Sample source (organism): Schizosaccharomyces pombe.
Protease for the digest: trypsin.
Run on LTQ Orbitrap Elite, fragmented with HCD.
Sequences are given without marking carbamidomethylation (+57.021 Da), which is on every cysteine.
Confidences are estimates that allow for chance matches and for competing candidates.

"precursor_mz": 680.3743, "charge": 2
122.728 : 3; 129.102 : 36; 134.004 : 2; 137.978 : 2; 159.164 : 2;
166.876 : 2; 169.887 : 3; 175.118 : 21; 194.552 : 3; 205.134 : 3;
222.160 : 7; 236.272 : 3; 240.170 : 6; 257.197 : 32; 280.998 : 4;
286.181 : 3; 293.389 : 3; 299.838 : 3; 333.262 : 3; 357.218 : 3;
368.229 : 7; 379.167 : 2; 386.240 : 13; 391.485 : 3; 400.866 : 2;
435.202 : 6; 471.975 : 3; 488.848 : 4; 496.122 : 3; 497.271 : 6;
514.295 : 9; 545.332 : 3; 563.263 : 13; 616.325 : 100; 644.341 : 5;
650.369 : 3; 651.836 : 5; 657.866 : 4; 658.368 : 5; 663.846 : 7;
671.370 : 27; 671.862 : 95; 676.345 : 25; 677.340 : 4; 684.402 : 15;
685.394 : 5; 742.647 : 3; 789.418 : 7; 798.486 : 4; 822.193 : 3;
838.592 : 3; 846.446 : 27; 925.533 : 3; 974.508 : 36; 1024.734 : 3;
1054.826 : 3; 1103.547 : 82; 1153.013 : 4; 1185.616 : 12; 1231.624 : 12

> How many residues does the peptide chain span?
Residue count: 11.

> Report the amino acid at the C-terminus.
The residue is arginine (R).

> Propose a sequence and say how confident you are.
KKEQGILQMER
Confidence: 0.99

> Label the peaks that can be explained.
y1 = 175.12; b2-NH3 = 240.17; b2 = 257.20; b3-H2O = 368.23; b3 = 386.24; y3 = 435.20; b4-NH3 = 497.27; b4 = 514.30; y4 = 563.26; y10(2+) = 616.33; parent-H2O(2+) = 671.37; parent-NH3(2+) = 671.86; y5 = 676.35; b6 = 684.40; y6 = 789.42; y7 = 846.45; b8 = 925.53; y8 = 974.51; y9 = 1103.55; b10 = 1185.62

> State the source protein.
Pre-mRNA-splicing factor ATP-dependent RNA helicase-like protein cdc28 (cdc28, Q10752), residues 82 to 92.

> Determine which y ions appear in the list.
y1, y3, y4, y5, y6, y7, y8, y9 and y10.